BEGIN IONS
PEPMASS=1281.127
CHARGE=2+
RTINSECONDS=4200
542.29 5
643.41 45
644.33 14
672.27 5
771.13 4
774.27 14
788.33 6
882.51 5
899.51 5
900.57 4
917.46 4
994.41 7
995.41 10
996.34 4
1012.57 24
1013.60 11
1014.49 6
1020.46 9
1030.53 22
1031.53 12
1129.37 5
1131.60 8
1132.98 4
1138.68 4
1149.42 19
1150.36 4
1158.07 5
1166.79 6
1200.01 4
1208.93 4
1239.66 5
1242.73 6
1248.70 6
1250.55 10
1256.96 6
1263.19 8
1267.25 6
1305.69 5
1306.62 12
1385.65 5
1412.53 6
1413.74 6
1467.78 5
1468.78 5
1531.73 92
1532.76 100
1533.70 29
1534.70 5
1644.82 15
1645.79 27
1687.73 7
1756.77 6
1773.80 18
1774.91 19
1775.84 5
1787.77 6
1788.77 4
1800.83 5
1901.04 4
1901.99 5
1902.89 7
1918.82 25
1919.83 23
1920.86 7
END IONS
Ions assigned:
m/z 643.41: y6
m/z 644.33: y6 13C
m/z 672.27: b7-NH3
m/z 774.27: y7
m/z 788.33: b8
m/z 899.51: b9-H2O
m/z 917.46: b9
m/z 1012.57: b10-H2O
m/z 1013.60: b10-H2O 13C
m/z 1020.46: y9
m/z 1030.53: b10
m/z 1031.53: b10 13C
m/z 1149.42: y10
m/z 1150.36: y10 13C
m/z 1239.66: b12-NH3
m/z 1248.70: y11
m/z 1305.69: y12
m/z 1412.53: b14
m/z 1531.73: y14
m/z 1532.76: y14 13C
m/z 1644.82: y15
m/z 1756.77: y16-NH3
m/z 1773.80: y16
m/z 1774.91: y16 13C
m/z 1787.77: b17
m/z 1788.77: b17 13C
m/z 1918.82: b18
m/z 1919.83: b18 13C
Call: TTDVTGNVELPEGVEM(ox)VMPGDNIK
Est. probability: 0.90
PTMs: oxidation on M16
Formula: C107H177N27O41S2
Monoisotopic mass: 2560.2037 Da
Intensity explained: 67%
Bond coverage: 9 of 23
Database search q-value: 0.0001
Order taken from the database: T1-V8, P11-E12, M16-V17, P19-K24

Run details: Recorded for this sample: organism: Azotobacter chroococcum; strain: NCIMB 8003; material: cells. Digest: trypsin. Precursors were fragmented using CID; instrument: Orbitrap Fusion. Fragment masses are of low resolution, good to about 0.5 m/z.